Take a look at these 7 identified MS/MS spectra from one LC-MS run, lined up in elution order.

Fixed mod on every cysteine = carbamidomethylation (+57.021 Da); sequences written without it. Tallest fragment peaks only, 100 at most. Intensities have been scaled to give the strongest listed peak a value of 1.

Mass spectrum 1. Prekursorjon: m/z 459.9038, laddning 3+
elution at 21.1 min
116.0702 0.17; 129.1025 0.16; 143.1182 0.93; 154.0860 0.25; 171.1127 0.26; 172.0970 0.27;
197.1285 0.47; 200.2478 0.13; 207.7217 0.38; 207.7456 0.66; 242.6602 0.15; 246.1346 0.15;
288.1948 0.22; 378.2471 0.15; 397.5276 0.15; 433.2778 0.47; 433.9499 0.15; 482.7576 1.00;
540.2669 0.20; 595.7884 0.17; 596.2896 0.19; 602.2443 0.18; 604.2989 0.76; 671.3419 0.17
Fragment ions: 671.34 [y7]; 482.76 [y9++]; 540.27 [y10++]; 604.30 [y11++]; 171.11 [b2]; 595.79 [y11-NH3++]; 143.12 [a2]; 596.29 [y11-NH3++ 13C]
Putative peptide: AVQDHRPEAAGAR
ID confidence: probable, 90%
Alternative assignments: none
Matched intensity: 47% | Organism: Amycolatopsis mediterranei | Precursor neutral mass: 1376.690 Da

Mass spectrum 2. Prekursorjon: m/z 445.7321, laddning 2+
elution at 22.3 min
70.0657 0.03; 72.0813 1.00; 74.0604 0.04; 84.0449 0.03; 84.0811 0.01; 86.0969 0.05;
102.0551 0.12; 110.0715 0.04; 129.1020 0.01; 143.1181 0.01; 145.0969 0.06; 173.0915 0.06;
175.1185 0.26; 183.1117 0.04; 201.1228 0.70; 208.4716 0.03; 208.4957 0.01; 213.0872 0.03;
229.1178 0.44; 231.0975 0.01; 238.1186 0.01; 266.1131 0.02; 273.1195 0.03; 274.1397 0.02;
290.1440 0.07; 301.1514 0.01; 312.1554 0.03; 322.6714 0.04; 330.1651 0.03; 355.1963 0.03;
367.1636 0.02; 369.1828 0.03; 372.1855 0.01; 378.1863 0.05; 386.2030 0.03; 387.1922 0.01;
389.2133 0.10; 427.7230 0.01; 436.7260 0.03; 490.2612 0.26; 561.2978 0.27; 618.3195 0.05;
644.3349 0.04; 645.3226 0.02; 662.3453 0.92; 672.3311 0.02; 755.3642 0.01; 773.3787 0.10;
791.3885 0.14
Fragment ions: 175.12 [y1]; 290.14 [y2]; 389.21 [y3]; 490.26 [y4]; 561.30 [y5]; 662.35 [y6]; 791.39 [y7]; 229.12 [b2]; 330.17 [b3]; 273.12 [y2-NH3]; 372.19 [y3-NH3]; 644.33 [y6-H2O]; 645.32 [y6-NH3]; 322.67 [y6-H2O++]; 773.38 [y7-H2O]; 387.19 [y7-H2O++]; 312.16 [b3-H2O]; 201.12 [a2]; 436.73 [parent-H2O++]; 145.10 [int. TA-CO]; 173.09 [int. TA]; 213.09 [int. ET-H2O]; 231.10 [int. ET]; 274.14 [int. TAT]; 72.08 [immonium V]; 74.06 [immonium T]; 84.04 [immonium E-H2O]; 102.06 [immonium E]
Putative peptide: VETATVDR
ID confidence: secure, 99%
Alternative assignments: none
Matched intensity: 90% | Organism: Amycolatopsis mediterranei | Precursor neutral mass: 889.450 Da

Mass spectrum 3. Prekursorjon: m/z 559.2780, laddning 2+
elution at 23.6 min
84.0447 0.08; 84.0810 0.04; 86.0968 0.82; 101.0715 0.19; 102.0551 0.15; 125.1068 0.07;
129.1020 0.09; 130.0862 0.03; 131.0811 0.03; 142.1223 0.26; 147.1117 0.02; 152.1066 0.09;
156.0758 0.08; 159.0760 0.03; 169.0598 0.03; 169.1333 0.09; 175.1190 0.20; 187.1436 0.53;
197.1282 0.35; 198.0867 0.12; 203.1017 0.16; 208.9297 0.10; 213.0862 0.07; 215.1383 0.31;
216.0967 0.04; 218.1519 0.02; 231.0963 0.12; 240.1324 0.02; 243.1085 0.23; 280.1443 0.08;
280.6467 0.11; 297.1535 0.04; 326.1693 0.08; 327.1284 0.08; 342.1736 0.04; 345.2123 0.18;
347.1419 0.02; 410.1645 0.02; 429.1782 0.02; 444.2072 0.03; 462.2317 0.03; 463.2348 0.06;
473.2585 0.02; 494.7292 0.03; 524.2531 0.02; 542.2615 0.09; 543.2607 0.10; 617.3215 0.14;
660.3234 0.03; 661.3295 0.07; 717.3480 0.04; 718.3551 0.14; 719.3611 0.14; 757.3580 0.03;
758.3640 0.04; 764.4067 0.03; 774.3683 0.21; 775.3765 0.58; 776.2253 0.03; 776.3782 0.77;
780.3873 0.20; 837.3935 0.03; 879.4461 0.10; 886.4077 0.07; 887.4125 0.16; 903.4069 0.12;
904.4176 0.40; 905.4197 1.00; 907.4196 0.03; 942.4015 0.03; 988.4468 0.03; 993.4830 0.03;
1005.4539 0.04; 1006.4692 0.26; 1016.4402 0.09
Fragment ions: 175.12 [y1]; 462.23 [y4]; 280.14 [y5++]; 660.32 [y6]; 717.35 [y7]; 774.37 [y8]; 903.41 [y9]; 215.14 [b2]; 542.26 [y5-NH3]; 757.36 [y8-NH3]; 197.13 [b2-H2O]; 326.17 [b3-H2O]; 187.14 [a2]; 198.09 [int. GGT-H2O]; 216.10 [int. GGT]; 84.04 [immonium E-H2O]; 86.10 [immonium L/I]; 102.06 [immonium E]
Putative peptide: LTEGGTPGTER
ID confidence: secure, 99%
Alternative assignments: none
Matched intensity: 32% | Organism: Amycolatopsis mediterranei | Precursor neutral mass: 1116.541 Da

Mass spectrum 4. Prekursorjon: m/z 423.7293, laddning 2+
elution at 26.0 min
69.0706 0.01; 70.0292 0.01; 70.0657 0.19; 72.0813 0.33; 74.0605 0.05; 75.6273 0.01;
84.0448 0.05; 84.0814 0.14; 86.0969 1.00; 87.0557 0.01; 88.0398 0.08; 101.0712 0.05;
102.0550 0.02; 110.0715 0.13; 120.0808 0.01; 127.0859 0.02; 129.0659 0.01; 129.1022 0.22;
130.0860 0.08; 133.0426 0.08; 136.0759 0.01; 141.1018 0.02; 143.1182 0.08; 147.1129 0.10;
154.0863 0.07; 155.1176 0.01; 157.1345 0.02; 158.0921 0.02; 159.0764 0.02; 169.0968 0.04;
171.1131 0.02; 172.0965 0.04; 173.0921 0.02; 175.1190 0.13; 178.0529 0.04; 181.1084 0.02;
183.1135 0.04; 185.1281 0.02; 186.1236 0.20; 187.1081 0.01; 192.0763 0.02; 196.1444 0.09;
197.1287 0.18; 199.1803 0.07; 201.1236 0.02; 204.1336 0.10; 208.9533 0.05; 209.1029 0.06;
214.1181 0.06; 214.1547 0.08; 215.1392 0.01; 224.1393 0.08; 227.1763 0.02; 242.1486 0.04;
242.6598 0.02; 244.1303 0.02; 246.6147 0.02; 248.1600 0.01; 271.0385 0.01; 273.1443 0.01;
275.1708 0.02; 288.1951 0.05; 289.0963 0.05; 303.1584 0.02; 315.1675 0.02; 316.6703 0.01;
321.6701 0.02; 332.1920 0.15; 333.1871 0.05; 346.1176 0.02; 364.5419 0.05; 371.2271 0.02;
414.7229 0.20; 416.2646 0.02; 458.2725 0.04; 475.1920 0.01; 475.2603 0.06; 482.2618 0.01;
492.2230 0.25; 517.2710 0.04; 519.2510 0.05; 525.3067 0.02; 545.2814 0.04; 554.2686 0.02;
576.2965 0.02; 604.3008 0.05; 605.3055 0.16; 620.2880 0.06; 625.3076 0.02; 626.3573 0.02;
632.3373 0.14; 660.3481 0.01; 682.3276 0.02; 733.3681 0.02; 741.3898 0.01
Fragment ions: 147.11 [y1]; 204.13 [y2]; 275.17 [y3]; 332.19 [y4]; 492.22 [y5]; 246.61 [y5++]; 605.31 [y6]; 303.16 [y6++]; 242.15 [b2]; 129.10 [y1-H2O]; 130.09 [y1-NH3]; 186.12 [y2-H2O]; 187.11 [y2-NH3]; 315.17 [y4-NH3]; 475.19 [y5-NH3]; 224.14 [b2-H2O]; 554.27 [b5-H2O]; 625.31 [b6-H2O]; 682.33 [b7-H2O]; 101.07 [a1]; 214.15 [a2]; 414.72 [parent-H2O++]; 289.10 [int. CGA]; 346.12 [int. CGAG]; 84.04 [immonium Q-NH3]; 84.08 [immonium K-NH3]; 86.10 [immonium L/I]; 133.04 [immonium C(cam)]
Putative peptide: QLICGAGK
ID confidence: secure, 99%
Alternative assignments: none
Matched intensity: 52% | Organism: Amycolatopsis mediterranei | Precursor neutral mass: 845.444 Da

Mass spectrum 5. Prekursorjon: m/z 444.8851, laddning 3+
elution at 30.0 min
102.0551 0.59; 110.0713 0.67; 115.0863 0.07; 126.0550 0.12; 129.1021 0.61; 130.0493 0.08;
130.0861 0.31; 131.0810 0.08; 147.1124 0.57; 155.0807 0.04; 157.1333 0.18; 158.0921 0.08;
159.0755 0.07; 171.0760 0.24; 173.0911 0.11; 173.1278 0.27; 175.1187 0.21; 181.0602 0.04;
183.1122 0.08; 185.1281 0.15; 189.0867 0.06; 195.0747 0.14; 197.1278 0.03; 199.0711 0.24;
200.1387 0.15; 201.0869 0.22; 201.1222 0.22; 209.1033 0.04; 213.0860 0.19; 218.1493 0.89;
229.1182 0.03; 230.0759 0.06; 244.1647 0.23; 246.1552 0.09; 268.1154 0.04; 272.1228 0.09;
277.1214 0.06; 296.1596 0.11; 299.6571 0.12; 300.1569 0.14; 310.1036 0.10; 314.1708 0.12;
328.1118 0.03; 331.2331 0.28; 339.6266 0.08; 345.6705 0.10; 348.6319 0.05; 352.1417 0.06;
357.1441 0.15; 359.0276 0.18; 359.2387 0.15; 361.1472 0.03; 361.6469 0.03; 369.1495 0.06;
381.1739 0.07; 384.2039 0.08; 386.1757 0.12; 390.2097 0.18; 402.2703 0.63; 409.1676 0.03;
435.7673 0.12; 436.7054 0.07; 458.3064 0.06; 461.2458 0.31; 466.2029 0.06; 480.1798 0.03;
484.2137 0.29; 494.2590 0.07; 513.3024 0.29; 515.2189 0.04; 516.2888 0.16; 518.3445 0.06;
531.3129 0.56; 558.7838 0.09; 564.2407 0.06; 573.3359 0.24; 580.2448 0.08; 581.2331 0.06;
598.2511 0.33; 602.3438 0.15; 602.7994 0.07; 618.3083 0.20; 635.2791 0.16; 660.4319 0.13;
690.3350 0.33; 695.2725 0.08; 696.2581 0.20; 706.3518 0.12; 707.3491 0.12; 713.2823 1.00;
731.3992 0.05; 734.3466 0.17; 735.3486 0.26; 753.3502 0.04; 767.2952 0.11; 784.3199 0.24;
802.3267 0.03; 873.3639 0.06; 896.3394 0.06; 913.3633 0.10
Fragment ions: 147.11 [y1]; 218.15 [y2]; 331.23 [y3]; 402.27 [y4]; 531.31 [y5]; 602.34 [y6]; 494.26 [y9++]; 558.78 [y10++]; 802.33 [b7]; 129.10 [y1-H2O]; 130.09 [y1-NH3]; 200.14 [y2-H2O]; 201.12 [y2-NH3]; 513.30 [y5-H2O]; 199.07 [b2-H2O]; 328.11 [b3-H2O]; 484.21 [b4-H2O]; 598.25 [b5-H2O]; 713.28 [b6-H2O]; 357.14 [b6-H2O++]; 784.32 [b7-H2O]; 913.36 [b8-H2O]; 102.06 [a1]; 189.09 [a2]; 157.13 [int. AL-CO]; 173.09 [int. AE-CO]; 185.13 [int. AL]; 201.09 [int. AE]; 230.08 [int. ND]; 272.12 [int. AEA]; 296.16 [int. EAL-H2O]; 314.17 [int. EAL]; 386.18 [int. RND]; 515.22 [int. ERND]
Putative peptide: ESERNDAEALAK
ID confidence: secure, 99%
Alternative assignments: none
Matched intensity: 54% | Organism: Amycolatopsis mediterranei | Precursor neutral mass: 1331.633 Da

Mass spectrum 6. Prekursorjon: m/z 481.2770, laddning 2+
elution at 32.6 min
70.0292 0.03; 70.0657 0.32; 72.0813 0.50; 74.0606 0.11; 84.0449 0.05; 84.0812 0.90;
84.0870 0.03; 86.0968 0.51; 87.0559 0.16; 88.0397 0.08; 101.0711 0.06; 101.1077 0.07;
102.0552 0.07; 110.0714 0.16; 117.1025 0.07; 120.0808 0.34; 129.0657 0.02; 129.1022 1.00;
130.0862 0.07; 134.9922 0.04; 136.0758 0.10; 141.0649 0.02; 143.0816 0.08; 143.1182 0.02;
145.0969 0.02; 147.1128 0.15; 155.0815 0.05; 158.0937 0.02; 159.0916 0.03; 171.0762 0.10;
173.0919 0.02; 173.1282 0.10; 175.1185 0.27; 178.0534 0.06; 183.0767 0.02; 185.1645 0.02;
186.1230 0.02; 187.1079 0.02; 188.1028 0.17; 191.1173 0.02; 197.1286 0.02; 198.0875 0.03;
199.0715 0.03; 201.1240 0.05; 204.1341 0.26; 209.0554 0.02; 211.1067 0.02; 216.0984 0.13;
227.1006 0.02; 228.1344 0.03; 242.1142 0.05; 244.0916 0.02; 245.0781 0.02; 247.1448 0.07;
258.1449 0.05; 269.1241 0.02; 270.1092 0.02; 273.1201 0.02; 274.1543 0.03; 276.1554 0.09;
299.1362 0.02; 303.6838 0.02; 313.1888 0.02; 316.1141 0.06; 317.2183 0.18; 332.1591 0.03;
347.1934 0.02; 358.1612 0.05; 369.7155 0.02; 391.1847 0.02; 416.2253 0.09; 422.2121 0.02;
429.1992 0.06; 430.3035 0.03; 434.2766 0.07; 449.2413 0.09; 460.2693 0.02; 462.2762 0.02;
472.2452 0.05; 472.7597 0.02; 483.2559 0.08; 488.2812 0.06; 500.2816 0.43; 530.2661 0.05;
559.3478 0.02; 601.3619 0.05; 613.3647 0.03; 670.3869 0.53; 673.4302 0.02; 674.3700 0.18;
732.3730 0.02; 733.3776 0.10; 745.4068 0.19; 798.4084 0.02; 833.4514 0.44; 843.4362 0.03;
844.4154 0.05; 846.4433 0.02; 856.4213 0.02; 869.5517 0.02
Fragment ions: 175.12 [y1]; 500.28 [y4]; 613.36 [y5]; 670.39 [y6]; 833.45 [y7]; 158.09 [y1-NH3]; 273.12 [y2-NH3]; 483.26 [y4-NH3]; 274.15 [b2-H2O]; 332.16 [b3-NH3]; 101.11 [a1]; 472.76 [parent-NH3++]; 70.07 [immonium P]; 84.08 [immonium K-NH3]; 86.10 [immonium L/I]; 88.04 [immonium D]; 136.08 [immonium Y]
Putative peptide: KYGIPLDR
ID confidence: secure, 99%
Alternative assignments: none
Matched intensity: 38% | Organism: Amycolatopsis mediterranei | Precursor neutral mass: 960.539 Da
Further peaks fit a co-eluting peptide: NTADEILGK, charge 2, m/z 480.75; its peaks: 147.11 [y1]; 204.13 [y2]; 216.10 [b2]; 317.22 [y3]; 430.30 [y4]; 559.35 [y5]; 674.37 [y6]; 745.41 [y7]

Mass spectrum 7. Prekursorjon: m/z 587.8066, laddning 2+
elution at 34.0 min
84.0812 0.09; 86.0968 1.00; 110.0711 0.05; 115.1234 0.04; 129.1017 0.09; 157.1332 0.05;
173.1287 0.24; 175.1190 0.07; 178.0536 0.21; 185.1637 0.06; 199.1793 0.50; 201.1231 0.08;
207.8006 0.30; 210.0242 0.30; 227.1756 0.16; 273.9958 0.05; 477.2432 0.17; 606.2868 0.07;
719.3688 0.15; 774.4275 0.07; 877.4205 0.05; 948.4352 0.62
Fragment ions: 175.12 [y1]; 477.24 [y5]; 606.29 [y6]; 719.37 [y7]; 948.44 [y10]; 227.18 [b2]; 199.18 [a2]; 86.10 [immonium L/I]
Putative peptide: LLGGDIEGSTGR
ID confidence: probable, 90%
Alternative assignments: none
Matched intensity: 62% | Organism: Amycolatopsis mediterranei | Precursor neutral mass: 1173.599 Da

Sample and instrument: Species of origin: Amycolatopsis mediterranei S699. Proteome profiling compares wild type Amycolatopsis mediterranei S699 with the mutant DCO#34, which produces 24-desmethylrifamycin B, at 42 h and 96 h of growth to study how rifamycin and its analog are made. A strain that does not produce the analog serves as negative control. Experimental condition: material: cells. The protease here was trypsin. The data come from Q Exactive.